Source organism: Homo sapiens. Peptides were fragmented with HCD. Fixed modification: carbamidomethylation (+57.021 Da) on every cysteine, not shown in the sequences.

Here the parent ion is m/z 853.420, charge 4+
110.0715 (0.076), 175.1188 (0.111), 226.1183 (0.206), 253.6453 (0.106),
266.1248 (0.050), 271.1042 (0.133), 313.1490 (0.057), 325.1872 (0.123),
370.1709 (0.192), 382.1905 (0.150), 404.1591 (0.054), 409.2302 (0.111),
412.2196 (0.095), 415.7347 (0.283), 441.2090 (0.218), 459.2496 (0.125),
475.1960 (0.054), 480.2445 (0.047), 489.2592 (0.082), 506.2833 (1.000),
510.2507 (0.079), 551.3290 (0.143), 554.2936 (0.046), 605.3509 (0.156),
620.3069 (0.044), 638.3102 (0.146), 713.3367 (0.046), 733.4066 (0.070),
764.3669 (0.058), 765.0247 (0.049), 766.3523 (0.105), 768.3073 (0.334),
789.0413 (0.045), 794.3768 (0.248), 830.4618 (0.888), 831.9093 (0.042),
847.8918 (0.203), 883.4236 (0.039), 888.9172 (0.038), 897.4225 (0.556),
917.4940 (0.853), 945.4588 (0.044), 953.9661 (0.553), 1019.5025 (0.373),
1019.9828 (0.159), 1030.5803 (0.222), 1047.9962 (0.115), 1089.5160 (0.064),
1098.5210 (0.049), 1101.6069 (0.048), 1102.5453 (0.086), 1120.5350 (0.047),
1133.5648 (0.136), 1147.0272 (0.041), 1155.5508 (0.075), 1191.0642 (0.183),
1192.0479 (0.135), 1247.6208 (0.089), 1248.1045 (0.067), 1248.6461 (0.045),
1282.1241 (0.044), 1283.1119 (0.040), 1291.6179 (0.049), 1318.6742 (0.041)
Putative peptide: MIHQQPNPGVHYEYVIMGTNAISPQVPPHR (confidence 90%)
Mods: none | Chemical formula: C152H232N44O42S2 | Theoretical neutral mass: 3409.6812 Da | Share of listed intensity explained: 74% | Organism: Homo sapiens | Observed mass: 3409.651 Da
Ion assignments: 175.1188 y1; 409.2302 y3; 506.2833 y4; 253.6453 y4++; 605.3509 y5; 733.4066 y6; 830.4618 y7; 415.7347 y7++; 917.4940 y8; 459.2496 y8++; 1030.5803 y9; 1101.6069 y10; 382.1905 b3; 510.2507 b4; 638.3102 b5; 1102.5453 b10; 620.3069 b11++; 766.3523 b13++; 847.8918 b14++; 897.4225 b15++; 953.9661 b16++; 1047.9962 b18++; 1098.5210 b19++; 1155.5508 b20++; 1191.0642 b21++; 794.3768 b21+++; 489.2592 y4-NH3; 888.9172 b15-NH3++; 945.4588 b16-NH3++; 1089.5160 b19-H2O++; 1147.0272 b20-NH3++; 1282.1241 b23-H2O++; 226.1183 QP internal; 266.1248 HQ internal; 313.1490 SPQ internal; 325.1872 PQV internal; 404.1591 MGTN internal; 412.2196 SPQV internal; 110.0715 H immonium